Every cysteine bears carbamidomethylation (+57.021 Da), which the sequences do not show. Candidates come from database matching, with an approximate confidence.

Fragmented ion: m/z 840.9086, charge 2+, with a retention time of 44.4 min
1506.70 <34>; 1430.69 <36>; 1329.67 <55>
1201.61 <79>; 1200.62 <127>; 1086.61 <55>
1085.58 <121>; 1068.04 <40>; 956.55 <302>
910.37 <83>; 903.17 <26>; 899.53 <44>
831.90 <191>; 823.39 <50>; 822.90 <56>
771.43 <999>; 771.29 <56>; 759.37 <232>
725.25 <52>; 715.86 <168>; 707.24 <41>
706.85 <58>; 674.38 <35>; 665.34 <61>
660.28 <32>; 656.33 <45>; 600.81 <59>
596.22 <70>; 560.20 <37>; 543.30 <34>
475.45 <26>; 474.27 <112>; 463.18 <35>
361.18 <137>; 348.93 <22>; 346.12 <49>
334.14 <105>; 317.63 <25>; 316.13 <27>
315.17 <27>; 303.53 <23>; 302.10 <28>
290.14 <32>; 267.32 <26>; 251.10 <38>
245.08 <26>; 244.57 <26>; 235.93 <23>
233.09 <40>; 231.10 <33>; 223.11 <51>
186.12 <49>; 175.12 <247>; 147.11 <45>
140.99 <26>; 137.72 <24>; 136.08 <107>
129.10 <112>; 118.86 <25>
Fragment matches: y(1) at 175.12 | y(2) at 290.14 | y(3) at 361.18 | y(4) at 474.27 | y(6) at 674.38 | y(7) at 771.43 | y(8) at 899.53 | y(9) at 956.55 | y(10) at 1085.58 | y(10)(2+) at 543.30 | y(11) at 1200.62 | y(11)(2+) at 600.81 | y(12) at 1329.67 | y(12)(2+) at 665.34 | y(13) at 1430.69 | y(13)(2+) at 715.86 | y(14)(2+) at 759.37 | b(2) at 251.10 | b(5) at 596.22 | b(6) at 725.25 | b(8) at 910.37 | b(14) at 1506.70 | y(12)-H2O(2+) at 656.33 | y(13)-H2O(2+) at 706.85 | b(2)-H2O at 233.09 | b(3)-H2O at 334.14 | b(4)-H2O at 463.18 | a(2) at 223.11 | precursor-H2O(2+) at 831.90 | GK internal at 186.12 | TE internal at 231.10 | ED internal at 245.08 | DEG internal at 302.10 | EGK internal at 315.17 | TED internal at 346.12 | imm Y at 136.08
Peptide call: YSTEDEGKPSIIADR, high
Formula: C71H113N19O28; Calculated mass: 1679.8002 Da; Error: +1.4 ppm; Matched intensity: 81%; Bonds covered: 13 of 14; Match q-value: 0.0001; Protein match: non-specific serine/threonine protein kinase (AXG93_4170s1090, A0A176VL24); Organism: Marchantia polymorpha; Precursor neutral mass: 1679.803 Da; Stretches of unproven order: S10-I11

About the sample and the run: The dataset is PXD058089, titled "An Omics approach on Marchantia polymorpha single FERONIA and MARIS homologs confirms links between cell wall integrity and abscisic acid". The biological source of the sample is Marchantia polymorpha. The sample: run type: fraction series; material: thallus with rhizoids; pooled conditions: Tak-1, Tak-2, Mpfer-1, Mpmri-1; extract: strong cation exchange fractionation; fraction: SCX fraction 7. The protease here was trypsin. Measured on Q Exactive Plus (HCD).